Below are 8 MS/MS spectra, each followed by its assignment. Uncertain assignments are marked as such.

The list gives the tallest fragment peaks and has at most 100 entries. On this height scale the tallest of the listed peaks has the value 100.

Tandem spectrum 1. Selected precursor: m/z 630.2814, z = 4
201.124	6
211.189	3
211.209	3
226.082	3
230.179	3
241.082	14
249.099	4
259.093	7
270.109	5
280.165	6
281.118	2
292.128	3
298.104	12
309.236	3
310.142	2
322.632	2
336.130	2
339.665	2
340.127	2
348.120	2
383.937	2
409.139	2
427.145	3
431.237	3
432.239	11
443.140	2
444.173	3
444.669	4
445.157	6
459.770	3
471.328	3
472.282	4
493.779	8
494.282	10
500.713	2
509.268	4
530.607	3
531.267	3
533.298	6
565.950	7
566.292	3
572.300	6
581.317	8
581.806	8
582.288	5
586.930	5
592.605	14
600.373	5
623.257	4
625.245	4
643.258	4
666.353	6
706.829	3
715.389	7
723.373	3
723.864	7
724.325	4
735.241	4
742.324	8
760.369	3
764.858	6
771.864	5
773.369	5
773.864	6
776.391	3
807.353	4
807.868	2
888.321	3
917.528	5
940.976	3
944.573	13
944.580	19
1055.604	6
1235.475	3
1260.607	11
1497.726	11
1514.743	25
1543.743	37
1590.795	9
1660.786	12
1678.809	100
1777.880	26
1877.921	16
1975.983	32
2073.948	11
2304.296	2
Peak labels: y4 471.328, y5 +E 600.373, y6 +D 715.389, y8 +PK[Label:2H(4)] 944.573, y11++ +EEE 666.353, y12++ +D 723.864, y13++ +S[Phospho] 807.353, y17 2073.948, b4 445.157, b6 +PT 643.258, b7 +V 742.324, y9-H2O 1055.604, y14-H3PO4 1678.809, y15-H3PO4 1777.880, y17-H3PO4 1975.983, b3-H2O 298.104, b4-H2O 427.145, b6-H2O 625.245, b7-H2O 724.325
Best match: EGEEPTVYS[Phospho]DEEEPK[Label:2H(4)]DESAR[Label:13C(6)]K[Label:2H(4)], 95%
Precursor error: -0.6 ppm
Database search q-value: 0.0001
Protein: Membrane-associated progesterone receptor component 1 (PGRMC1, O00264)
Neutral mass: 2517.096 Da

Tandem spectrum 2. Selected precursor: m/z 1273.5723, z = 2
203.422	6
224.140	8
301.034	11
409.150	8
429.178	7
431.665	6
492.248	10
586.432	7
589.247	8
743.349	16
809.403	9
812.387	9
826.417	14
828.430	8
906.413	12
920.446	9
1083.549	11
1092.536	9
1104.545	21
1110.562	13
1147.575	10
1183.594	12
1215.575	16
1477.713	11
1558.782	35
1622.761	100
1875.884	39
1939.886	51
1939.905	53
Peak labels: y6 743.349, y7 +Y 906.413, y13 1622.761, y16 +PGY 1939.886, b3 +QLS[Phospho] 409.150, y9-CH4SO 1083.549, b2-H2O 224.140, b5-H2O 589.247, b8-H3PO4 826.417
Best match: QLS[Phospho]PTPGYPSQYQLYAM[Oxidation]ENTR[Label:13C(6)], 80%; QLSPT[Phospho]PGYPSQYQLYAM[Oxidation]ENTR[Label:13C(6)], 5%
The fragments leave the site open.
Protein: Nuclear receptor corepressor 1 (NCOR1, O75376)
Neutral mass: 2545.130 Da

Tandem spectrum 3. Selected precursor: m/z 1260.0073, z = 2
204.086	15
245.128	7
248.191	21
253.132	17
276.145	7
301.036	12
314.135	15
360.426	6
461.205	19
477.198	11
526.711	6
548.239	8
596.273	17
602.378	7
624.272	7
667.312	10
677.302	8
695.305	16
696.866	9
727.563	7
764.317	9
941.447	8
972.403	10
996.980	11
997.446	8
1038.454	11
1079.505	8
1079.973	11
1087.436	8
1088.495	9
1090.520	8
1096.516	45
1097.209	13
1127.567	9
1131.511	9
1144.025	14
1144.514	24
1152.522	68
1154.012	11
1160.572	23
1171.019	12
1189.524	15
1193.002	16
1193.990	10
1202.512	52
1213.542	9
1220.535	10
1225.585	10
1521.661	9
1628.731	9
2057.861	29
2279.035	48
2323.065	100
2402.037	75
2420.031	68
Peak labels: y2 +PK[Label:2H(4)] 248.191, y9 1096.516, y10 +E 1225.585, y18++ 1087.436, b2 +FP 245.128, b4 +TD 461.205, b5 +Y 624.272, b6 +A 695.305, y9-NH3 1079.505, y10-H3PO4 1127.567, y18-H3PO4++ 1038.454, b6-H2O 677.302, b7-H2O 764.317, a5 596.273, a6 667.312
Best match: FPTDYASTS[Phospho]EDEFGSNR[Label:13C(6)]NS[Phospho]PK[Label:2H(4)], 20%; FPTDYAS[Phospho]TSEDEFGSNR[Label:13C(6)]NS[Phospho]PK[Label:2H(4)], 15%; FPTDYASTS[Phospho]EDEFGS[Phospho]NR[Label:13C(6)]NSPK[Label:2H(4)], 15%; FPTDYAST[Phospho]SEDEFGSNR[Label:13C(6)]NS[Phospho]PK[Label:2H(4)], 10%
The fragments leave the site open.
Neutral mass: 2518.000 Da

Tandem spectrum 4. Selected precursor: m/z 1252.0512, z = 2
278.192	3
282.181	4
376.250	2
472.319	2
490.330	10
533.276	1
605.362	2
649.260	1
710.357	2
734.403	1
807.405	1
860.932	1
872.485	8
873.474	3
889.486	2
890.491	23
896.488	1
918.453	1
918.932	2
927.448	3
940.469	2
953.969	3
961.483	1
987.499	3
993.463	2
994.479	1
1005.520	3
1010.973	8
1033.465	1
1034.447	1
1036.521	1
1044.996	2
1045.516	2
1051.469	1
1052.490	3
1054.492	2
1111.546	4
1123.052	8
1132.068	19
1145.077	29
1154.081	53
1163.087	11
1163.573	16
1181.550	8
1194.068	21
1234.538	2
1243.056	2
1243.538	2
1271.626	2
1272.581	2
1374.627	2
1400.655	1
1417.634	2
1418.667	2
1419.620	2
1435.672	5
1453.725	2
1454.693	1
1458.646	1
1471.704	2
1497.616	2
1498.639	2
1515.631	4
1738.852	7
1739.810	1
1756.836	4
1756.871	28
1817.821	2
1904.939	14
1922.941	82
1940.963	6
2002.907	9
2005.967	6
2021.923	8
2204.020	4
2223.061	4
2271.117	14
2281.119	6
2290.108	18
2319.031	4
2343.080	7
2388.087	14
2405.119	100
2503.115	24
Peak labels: y3 +FR[Label:13C(6)]R[Label:13C(6)] 490.330, y4 +D 605.362, y5 +E 734.403, y7 +GV 890.491, y8 +D 1005.520, y10 +HE 1271.626, y15 1756.871, y17++ +PS[Phospho] 1010.973, y3-H2O 472.319, y7-H2O 872.485, y7-NH3 873.474, y8-H2O 987.499, y12-H2O 1453.725, y12-NH3 1454.693, y15-H2O 1738.852, y17-H3PO4 1922.941, y17-H2O 2002.907, y18-H3PO4++ 1052.490, b6-H3PO4 649.260, b14-H3PO4 1515.631, p-H2O++ 1243.056, p-NH3++ 1243.538, p 2503.115
Best match: LSTT[Phospho]PS[Phospho]PTSSLHEDGVEDFR[Label:13C(6)]R[Label:13C(6)], 75%; LSTT[Phospho]PSPTSS[Phospho]LHEDGVEDFR[Label:13C(6)]R[Label:13C(6)], 10%; LSTT[Phospho]PSPTS[Phospho]SLHEDGVEDFR[Label:13C(6)]R[Label:13C(6)], 5%
The fragments leave the site open.
Protein: TOX high mobility group box family member 4 (TOX4, O94842)
Neutral mass: 2502.088 Da

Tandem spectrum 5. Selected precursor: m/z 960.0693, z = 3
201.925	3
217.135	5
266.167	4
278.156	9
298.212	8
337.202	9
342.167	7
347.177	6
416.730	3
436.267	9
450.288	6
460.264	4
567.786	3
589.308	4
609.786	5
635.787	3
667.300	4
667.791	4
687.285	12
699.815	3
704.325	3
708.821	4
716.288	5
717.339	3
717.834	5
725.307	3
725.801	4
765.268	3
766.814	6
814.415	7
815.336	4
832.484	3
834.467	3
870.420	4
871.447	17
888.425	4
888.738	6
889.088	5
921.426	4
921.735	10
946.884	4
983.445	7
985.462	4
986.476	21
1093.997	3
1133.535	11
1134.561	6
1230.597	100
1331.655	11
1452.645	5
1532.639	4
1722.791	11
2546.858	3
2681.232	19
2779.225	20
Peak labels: y2 +DK[Label:2H(4)] 266.167, y3 +A 337.202, y4 +L 450.288, y7 +SNY 814.415, y8 +G 871.447, y9 +D 986.476, y10 +F 1133.535, y11 +P 1230.597, y12 +T 1331.655, b2 +R[Label:13C(6)]D 278.156, b5 +S[Phospho]LE 687.285, b15++ 946.884, y4-NH3++ 217.135, b3-H3PO4 347.177, b4-H3PO4 460.264, b5-H3PO4 589.308, b11-H3PO4++ 667.791, b12-H2O++ 765.268
Best match: R[Label:13C(6)]DS[Phospho]LEK[Label:2H(4)]ESS[Phospho]DDDTPFDGSNYLADK[Label:2H(4)], 55%; R[Label:13C(6)]DS[Phospho]LEK[Label:2H(4)]ES[Phospho]SDDDTPFDGSNYLADK[Label:2H(4)], 40%
The fragments leave the site open.
Protein: C-myc promoter-binding protein (DENND4A, Q7Z401)
Neutral mass: 2877.186 Da

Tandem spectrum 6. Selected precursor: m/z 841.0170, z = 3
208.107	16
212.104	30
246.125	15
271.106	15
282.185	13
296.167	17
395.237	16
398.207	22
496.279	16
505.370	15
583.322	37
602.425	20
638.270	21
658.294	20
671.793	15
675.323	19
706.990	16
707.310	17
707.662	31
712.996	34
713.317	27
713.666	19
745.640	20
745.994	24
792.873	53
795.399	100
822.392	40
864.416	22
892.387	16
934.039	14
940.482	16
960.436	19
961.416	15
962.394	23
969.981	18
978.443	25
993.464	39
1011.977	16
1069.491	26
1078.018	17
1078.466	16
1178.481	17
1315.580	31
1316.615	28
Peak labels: y2 +DR[Label:13C(6)] 296.167, y3 +V 395.237, y4 +T 496.279, y5 +S 583.322, y7 +PD 795.399, y7++ 398.207, y8 +S[Phospho] 962.394, y10 +SE 1178.481, y11++ +P 638.270, y8-H3PO4 864.416, y9-H3PO4 993.464, y20-H3PO4++ 1078.466, b14-NH3++ 707.310
Best match: GLPNGPTHAFSS[Phospho]PSES[Phospho]PDSTVDR[Label:13C(6)], 45%; GLPNGPTHAFS[Phospho]SPSES[Phospho]PDSTVDR[Label:13C(6)], 25%; GLPNGPT[Phospho]HAFSSPSES[Phospho]PDSTVDR[Label:13C(6)], 15%
The fragments leave the site open.
Protein: Ankyrin repeat domain-containing protein 50 (ANKRD50, Q9ULJ7)
Neutral mass: 2520.029 Da

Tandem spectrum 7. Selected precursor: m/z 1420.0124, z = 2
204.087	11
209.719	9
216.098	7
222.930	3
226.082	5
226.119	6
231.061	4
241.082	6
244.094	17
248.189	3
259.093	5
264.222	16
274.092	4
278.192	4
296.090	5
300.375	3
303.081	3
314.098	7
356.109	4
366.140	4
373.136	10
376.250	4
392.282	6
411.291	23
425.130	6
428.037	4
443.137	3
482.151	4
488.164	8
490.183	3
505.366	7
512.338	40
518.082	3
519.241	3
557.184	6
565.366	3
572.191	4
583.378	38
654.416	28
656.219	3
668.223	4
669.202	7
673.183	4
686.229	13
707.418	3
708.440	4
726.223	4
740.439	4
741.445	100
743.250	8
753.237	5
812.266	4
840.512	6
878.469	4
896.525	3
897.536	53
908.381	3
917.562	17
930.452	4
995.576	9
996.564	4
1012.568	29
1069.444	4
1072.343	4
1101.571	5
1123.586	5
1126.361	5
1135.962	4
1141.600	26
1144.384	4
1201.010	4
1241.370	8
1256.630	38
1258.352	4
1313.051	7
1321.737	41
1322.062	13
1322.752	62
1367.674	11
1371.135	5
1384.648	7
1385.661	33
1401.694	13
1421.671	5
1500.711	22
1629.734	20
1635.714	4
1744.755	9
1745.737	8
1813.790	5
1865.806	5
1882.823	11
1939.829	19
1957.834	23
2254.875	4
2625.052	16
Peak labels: y2 +LK[Label:2H(4)] 264.222, y3 +F 411.291, y4 +T 512.338, y5 +A 583.378, y6 +A 654.416, y7 +S 741.445, y8 +V 840.512, y9 +G 897.536, y10 +D 1012.568, y11 +E 1141.600, y12 +D 1256.630, y13 +E 1385.661, y14 +D 1500.711, y15 +E 1629.734, y16 +D 1744.755, b2 +NE 244.094, b3 +E 373.136, b4 +D 488.164, y5-H2O 565.366, y11-H2O 1123.586, y13-H2O 1367.674, y17-H3PO4 1813.790, y19-H3PO4 1957.834, b2-H2O 226.082, b3-NH3 356.109, b5-H3PO4 557.184, b6-H3PO4 686.229, b7-H3PO4 743.250, a2 216.098, int EE-H2O 241.082, int EE 259.093
Best match: NEEDS[Phospho]EGSS[Phospho]DEDEDEDGVSAATFLK[Label:2H(4)], 55%; NEEDS[Phospho]EGS[Phospho]SDEDEDEDGVSAATFLK[Label:2H(4)], 45%
The fragments leave the site open.
Neutral mass: 2838.010 Da

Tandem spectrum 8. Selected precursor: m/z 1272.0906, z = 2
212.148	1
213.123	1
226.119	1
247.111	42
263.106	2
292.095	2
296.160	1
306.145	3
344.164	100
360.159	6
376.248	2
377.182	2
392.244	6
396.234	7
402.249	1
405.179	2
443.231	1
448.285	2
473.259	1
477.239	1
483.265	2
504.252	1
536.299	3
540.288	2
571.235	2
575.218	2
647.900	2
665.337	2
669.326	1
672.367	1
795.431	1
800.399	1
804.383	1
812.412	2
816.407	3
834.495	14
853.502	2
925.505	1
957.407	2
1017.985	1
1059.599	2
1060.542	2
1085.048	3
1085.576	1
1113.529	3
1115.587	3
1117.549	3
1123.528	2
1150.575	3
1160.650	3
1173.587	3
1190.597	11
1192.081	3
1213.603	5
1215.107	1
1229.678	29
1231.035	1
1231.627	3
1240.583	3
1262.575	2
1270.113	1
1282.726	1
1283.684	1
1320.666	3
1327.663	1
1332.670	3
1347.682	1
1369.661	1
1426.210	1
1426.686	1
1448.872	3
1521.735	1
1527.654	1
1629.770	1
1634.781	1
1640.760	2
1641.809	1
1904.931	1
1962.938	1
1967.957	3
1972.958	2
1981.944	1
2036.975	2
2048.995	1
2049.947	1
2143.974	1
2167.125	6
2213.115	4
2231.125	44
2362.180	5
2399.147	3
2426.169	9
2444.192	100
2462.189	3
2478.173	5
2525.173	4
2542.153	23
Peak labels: y4 392.244, y6 +GS 536.299, y7 +E 665.337, y8 +F 812.412, y9 +L 925.505, y12 +FLM[Oxidation] 1332.670, y18 1972.958, b5 571.235, b5-H3PO4 473.259, b8-H3PO4 800.399, b11-H3PO4 1113.529
Best match: S[Phospho]GSPR[Label:13C(6)]PTEPTDFLM[Oxidation]LFEGSPSGK[Label:2H(4)], 75%
Neutral mass: 2542.167 Da

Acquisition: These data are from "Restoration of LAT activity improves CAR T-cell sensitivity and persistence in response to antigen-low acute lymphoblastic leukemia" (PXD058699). Source organism: Homo sapiens. Peptides were generated by digestion with trypsin. These spectra were measured on Q Exactive HF-X. The peak lists were processed by MaxQuant, which moves fragments of known charge to their 1+ m/z.